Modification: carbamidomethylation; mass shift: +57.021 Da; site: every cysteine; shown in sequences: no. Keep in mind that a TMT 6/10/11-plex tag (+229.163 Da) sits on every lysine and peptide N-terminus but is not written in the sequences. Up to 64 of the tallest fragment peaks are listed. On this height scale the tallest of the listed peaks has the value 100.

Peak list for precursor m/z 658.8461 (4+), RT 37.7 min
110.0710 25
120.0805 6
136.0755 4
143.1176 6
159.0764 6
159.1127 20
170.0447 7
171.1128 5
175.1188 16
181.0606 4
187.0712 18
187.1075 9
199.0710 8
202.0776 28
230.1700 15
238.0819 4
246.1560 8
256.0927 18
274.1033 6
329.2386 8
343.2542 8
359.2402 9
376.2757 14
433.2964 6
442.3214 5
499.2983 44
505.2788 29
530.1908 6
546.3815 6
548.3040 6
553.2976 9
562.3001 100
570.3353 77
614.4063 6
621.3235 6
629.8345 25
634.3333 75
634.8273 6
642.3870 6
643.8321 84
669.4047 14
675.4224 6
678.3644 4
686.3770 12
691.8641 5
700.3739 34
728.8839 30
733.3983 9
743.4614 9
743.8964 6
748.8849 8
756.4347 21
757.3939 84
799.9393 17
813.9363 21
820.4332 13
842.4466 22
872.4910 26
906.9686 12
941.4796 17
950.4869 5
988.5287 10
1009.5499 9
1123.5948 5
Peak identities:
m/z 175.1188: y1
m/z 246.1560: y2
m/z 359.2402: y3
m/z 634.3333: y6
m/z 733.3983: y7
m/z 820.4332: y8
m/z 343.2542: b1
m/z 442.3214: b2
m/z 614.4063: b4
m/z 872.4910: b6
m/z 1009.5499: b7
m/z 505.2788: b7 2+
m/z 1123.5948: b8
m/z 562.3001: b8 2+
m/z 643.8321: b9 2+
m/z 700.3739: b10 2+
m/z 728.8839: b11 2+
m/z 757.3939: b12 2+
m/z 813.9363: b13 2+
m/z 842.4466: b14 2+
m/z 906.9686: b15 2+
m/z 950.4869: b16 2+
m/z 499.2983: y5-CH4SO
m/z 570.3353: y6-CH4SO
m/z 669.4047: y7-CH4SO
m/z 756.4347: y8-CH4SO
m/z 553.2976: b8-H2O 2+
m/z 634.8273: b9-H2O 2+
m/z 691.8641: b10-NH3 2+
m/z 748.8849: b12-NH3 2+
m/z 941.4796: b16-H2O 2+
m/z 143.1176: LG-CO internal
m/z 159.0764: GE-CO internal
m/z 159.1127: SV-CO internal
m/z 171.1128: LG internal
m/z 187.0712: GE internal
m/z 187.1075: SV internal
m/z 256.0927: GES-H2O internal
m/z 274.1033: GES internal
m/z 110.0710: imm. H
m/z 136.0755: imm. Y
m/z 230.1700: cleaved tag
Shortlist:
1. IVTAEEHNYLGGLGESVAGM[Oxidation]LAR | 0.50
2. IVTAEEHNYIGGLGESVAGM[Oxidation]LAR | 0.50
Precursor neutral mass: 2631.355 Da

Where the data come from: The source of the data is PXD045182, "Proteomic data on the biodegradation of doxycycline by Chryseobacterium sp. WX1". Organism of origin: Chryseobacterium sp. P567. The sample: strain: WX1; material: cells; time: 24 h; medium: doxycycline degradation medium. Enzyme: trypsin. Instrument = Orbitrap Exploris 480; fragmentation = HCD.